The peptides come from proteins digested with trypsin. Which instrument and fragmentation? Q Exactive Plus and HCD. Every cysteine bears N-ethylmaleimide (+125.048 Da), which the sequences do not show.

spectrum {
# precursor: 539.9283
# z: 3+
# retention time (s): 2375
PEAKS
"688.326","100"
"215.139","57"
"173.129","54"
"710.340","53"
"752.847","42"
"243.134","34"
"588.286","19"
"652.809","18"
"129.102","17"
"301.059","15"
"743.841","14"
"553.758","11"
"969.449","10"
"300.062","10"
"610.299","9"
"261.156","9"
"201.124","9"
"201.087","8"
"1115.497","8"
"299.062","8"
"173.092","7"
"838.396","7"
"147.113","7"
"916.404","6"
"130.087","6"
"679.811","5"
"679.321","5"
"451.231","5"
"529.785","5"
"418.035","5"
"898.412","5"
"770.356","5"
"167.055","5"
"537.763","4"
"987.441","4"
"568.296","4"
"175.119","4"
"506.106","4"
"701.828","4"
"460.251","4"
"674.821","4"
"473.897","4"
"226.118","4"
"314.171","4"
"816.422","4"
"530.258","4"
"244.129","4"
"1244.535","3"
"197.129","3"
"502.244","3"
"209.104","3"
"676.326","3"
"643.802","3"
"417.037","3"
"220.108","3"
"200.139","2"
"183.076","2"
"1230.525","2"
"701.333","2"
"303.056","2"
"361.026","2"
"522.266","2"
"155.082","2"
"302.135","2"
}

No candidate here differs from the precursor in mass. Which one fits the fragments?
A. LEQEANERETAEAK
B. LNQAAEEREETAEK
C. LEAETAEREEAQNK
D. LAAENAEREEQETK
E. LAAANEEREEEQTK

Candidate C. In terms of matched b and y ions, the counts are 4 for A, 2 for B, 12 for C, 2 for D and 2 for E.

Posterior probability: 99%
Peak annotations: 147.11 y1; 261.16 y2; 460.25 y4; 502.24 y8^2; 537.76 y9^2; 588.29 y10^2; 652.81 y11^2; 688.33 y12^2; 752.85 y13^2; 243.13 b2; 314.17 b3; 679.32 b12^2; 129.10 y1-H2O; 130.09 y1-NH3; 244.13 y2-NH3; 643.80 y11-H2O^2; 679.81 y12-NH3^2; 743.84 y13-H2O^2; 215.14 a2; 155.08 internal TA-H2O; 173.09 internal TA; 183.08 internal EA-H2O; 201.09 internal EA; 302.14 internal AET